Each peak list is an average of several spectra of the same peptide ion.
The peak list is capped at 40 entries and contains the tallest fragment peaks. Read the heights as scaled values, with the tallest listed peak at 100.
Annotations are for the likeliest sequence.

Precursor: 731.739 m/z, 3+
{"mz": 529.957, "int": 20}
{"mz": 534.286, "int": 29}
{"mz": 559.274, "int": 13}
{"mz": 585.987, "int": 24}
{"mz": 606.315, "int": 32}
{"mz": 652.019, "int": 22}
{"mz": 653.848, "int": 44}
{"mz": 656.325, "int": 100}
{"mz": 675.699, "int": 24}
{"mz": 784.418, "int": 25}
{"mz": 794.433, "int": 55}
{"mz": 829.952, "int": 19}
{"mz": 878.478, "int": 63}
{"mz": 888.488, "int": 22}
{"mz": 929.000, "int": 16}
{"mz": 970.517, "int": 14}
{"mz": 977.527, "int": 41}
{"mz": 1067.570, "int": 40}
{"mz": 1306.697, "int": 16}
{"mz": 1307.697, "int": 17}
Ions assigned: y10++ 534.286; y5 559.274; b7 606.315; y20+++ 652.019; y13++ 653.848; y6 656.325; y21+++ 675.699; y7 784.418; y16++ 794.433; y17++ 829.952; y18++ 878.478; y19++ 929.000; y9 970.517; y20++ 977.527; y10 1067.570; y13 1306.697; y13 M+1 1307.697
Top candidate: PAAPTPAPLAPAAPSVKPPAESR 99%
Mods: none
Formula: C99H161N27O29
Calculated mass: 2192.1954 Da
Matched intensity: 90%
Residues whose order the peaks leave open: P1-A2, P8-A10, P11-A13, S15-V16, P19-R23

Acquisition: The sample analysed here came from Zea mays. Dissociation method: CID.